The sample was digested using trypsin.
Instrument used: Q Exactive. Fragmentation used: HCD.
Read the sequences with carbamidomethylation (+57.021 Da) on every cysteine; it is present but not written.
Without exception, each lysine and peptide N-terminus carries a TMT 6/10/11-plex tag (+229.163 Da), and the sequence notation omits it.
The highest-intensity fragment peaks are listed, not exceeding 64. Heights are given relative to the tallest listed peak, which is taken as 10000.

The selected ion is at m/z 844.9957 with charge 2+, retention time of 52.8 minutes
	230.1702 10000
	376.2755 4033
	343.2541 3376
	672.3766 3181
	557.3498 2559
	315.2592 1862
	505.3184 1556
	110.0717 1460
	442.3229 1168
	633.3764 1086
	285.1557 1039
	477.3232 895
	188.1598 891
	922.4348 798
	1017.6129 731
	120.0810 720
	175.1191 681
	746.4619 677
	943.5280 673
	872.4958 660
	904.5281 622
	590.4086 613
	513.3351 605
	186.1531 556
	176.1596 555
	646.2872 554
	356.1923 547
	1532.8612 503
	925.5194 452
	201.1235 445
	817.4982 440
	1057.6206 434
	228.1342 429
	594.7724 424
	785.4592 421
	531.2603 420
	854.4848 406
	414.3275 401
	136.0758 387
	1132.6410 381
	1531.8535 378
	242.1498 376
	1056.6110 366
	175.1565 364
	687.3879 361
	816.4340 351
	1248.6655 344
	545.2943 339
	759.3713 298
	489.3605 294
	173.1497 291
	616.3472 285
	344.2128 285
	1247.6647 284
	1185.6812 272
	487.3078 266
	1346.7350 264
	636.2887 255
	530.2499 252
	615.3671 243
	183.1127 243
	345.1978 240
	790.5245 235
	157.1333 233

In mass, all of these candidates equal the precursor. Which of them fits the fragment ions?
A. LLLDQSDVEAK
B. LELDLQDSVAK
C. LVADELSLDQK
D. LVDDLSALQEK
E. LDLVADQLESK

D = LVDDLSALQEK. Matched fragment ions of the b and y series: 3 for A, 3 for B, 5 for C, 18 for D and 4 for E.

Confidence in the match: 0.99
Fragment assignments: y1 (376.2755) | y2 (505.3184) | y3 (633.3764) | y4 (746.4619) | y5 (817.4982) | y6 (904.5281) | y7 (1017.6129) | y8 (1132.6410) | y9 (1247.6647) | y10 (1346.7350) | b1 (343.2541) | b2 (442.3229) | b3 (557.3498) | b4 (672.3766) | b5 (785.4592) | b6 (872.4958) | b7 (943.5280) | b8 (1056.6110) | y2-H2O (487.3078) | y3-H2O (615.3671) | y3-NH3 (616.3472) | b6-H2O (854.4848) | b7-H2O (925.5194) | a1 (315.2592) | a2 (414.3275) | LS-H2O internal (183.1127) | LS internal (201.1235) | LQ internal (242.1498) | intact tag (230.1702) | b8+i (1057.6206) | y9+i (1248.6655)